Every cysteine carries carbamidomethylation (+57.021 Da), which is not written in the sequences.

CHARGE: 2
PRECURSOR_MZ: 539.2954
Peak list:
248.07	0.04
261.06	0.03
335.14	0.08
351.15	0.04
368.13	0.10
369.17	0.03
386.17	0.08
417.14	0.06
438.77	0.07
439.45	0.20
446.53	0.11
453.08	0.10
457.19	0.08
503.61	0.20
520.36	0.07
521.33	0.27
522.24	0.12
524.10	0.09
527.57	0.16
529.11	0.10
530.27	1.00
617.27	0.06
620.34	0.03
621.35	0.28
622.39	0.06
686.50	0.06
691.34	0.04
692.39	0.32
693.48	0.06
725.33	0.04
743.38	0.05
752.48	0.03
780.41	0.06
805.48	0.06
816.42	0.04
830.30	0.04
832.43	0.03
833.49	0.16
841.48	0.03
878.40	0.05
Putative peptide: GAGSIAGASASPK[+4.0251]
Chance of being right: 99%
PTMs: a SILAC label on K13; Theoretical neutral mass: 1076.5764 Da; Mass error: -0.1 ppm; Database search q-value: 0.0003; Protein: Desmoplakin (DSP, P15924); Location: 2014-2026; Taxon: Homo sapiens; Measured neutral mass: 1076.576 Da; Order taken from the database: G1-S4, G7-A10, P12-K13
Peak assignments: 248.07 (y(2)); 335.14 (y(3)); 368.13 (b(5)-18); 386.17 (b(5)); 457.19 (b(6)); 530.27 (precursor-18^2+); 621.35 (y(7)); 622.39 (y(7) 13C); 692.39 (y(8)); 693.48 (y(8) 13C); 725.33 (b(10)-18); 743.38 (b(10)); 805.48 (y(9)); 830.30 (b(11))

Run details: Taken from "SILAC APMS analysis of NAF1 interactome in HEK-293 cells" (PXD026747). The sample material stems from Homo sapiens. Recorded for this sample: strain: Flp-In T-REx 293; material: cells; time: 3 h induction. enzyme=trypsin. Spectra were acquired on LTQ Orbitrap Elite. Fragment m/z values are accurate only to about 0.5.